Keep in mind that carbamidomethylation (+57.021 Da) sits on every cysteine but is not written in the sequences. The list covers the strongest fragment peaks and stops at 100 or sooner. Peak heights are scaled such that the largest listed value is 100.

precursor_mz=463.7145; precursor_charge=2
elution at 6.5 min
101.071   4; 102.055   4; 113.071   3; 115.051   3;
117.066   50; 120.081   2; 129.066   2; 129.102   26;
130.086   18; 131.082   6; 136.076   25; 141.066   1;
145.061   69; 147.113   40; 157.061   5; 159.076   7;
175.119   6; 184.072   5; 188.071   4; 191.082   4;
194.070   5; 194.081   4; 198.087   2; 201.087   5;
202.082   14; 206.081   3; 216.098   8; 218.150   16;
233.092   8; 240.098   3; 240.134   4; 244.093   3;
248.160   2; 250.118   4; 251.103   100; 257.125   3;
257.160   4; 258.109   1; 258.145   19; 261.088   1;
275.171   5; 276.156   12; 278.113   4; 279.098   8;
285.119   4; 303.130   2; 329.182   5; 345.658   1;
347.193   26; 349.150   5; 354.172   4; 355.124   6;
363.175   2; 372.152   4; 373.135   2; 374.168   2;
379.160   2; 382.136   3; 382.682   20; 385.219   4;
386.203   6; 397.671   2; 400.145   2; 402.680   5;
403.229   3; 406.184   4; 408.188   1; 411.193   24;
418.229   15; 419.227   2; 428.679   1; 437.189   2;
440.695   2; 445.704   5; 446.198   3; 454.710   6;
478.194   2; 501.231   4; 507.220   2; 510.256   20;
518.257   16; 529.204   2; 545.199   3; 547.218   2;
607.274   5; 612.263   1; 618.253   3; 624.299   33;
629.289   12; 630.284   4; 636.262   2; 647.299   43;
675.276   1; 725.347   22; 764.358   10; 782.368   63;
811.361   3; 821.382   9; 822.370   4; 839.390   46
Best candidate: SGGTNYAQ(+0.98)K (confidence 0.99)
Modified residues: deamidation on Q8
Share of listed intensity explained: 63%
Bond coverage: 8 of 8
Protein's organism: Homo sapiens
Peak annotations:
y1 147.113
y2 276.156
y3 347.193
y4 510.256
y5 624.299
y6 725.347
y6²⁺ 363.175
y7 782.368
y8 839.390
b2 145.061
b3 202.082
b4 303.130
y1-H2O 129.102
y1-NH3 130.086
y2-H2O 258.145
y3-H2O 329.182
y5-NH3 607.274
y6-H2O²⁺ 354.172
y7-H2O 764.358
y7-H2O²⁺ 382.682
y8-H2O 821.382
y8-NH3 822.370
y8-H2O²⁺ 411.193
b3-H2O 184.072
b4-H2O 285.119
b5-NH3 400.145
a2 117.066
parent-H2O²⁺ 454.710
internal-GG 115.051
internal-GT-CO 131.082
internal-GT-H2O 141.066
internal-GT 159.076
internal-TN-H2O 198.087
internal-AQ(+0.98) 201.087
internal-TN 216.098
internal-NY-CO 250.118
internal-NY 278.113
internal-NYA 349.150
internal-TNY 379.160
internal-NYAQ(+0.98) 478.194
imm Y 136.076

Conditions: The analysed material came from Homo sapiens. Experimental condition: material: blood plasma; clinical group: obesity; extract: undepleted plasma digest. Fragment ions were generated by HCD.